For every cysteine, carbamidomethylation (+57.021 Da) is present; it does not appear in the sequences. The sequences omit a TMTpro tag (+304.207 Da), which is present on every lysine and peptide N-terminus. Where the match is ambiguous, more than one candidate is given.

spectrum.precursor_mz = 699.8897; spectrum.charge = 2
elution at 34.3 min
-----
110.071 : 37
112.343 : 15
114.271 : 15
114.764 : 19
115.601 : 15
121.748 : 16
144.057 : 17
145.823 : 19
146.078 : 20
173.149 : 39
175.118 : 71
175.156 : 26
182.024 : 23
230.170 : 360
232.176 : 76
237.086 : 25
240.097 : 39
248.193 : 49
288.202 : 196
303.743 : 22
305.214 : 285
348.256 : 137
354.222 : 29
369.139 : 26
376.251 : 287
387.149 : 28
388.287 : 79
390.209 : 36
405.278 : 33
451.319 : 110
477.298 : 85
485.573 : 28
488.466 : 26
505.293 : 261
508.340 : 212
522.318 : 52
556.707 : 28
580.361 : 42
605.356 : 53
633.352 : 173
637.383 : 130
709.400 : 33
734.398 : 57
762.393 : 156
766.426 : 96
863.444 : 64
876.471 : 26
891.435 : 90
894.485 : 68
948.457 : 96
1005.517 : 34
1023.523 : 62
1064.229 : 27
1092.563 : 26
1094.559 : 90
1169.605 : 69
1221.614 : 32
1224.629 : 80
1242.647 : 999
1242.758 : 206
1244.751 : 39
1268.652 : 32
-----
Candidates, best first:
#1 AEQEEGK	99%
Elemental formula: C47[13C]14H101N11[15N]4O21
Cleavages seen: 6 of 6
Source protein: Pinin (Pnn, O35691)
Observed mass: 1397.765 Da
Order taken from the database: none
Labelled peaks: 451.319 = y(1); 508.340 = y(2); 637.383 = y(3); 766.426 = y(4); 894.485 = y(5); 1023.523 = y(6); 376.251 = b(1); 505.293 = b(2); 633.352 = b(3); 762.393 = b(4); 891.435 = b(5); 948.457 = b(6); 876.471 = y(5)-H2O; 1005.517 = y(6)-H2O; 348.256 = a(1); 477.298 = a(2); 605.356 = a(3); 734.398 = a(4); 863.444 = a(5); 369.139 = int EQE-H2O; 387.149 = int EQE; 305.214 = tag ion

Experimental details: The material is from Mus musculus. The sample: material: chondrocytes; extract: total protein (unenriched); fraction: 02. enzyme=trypsin. The data come from Orbitrap Fusion Lumos.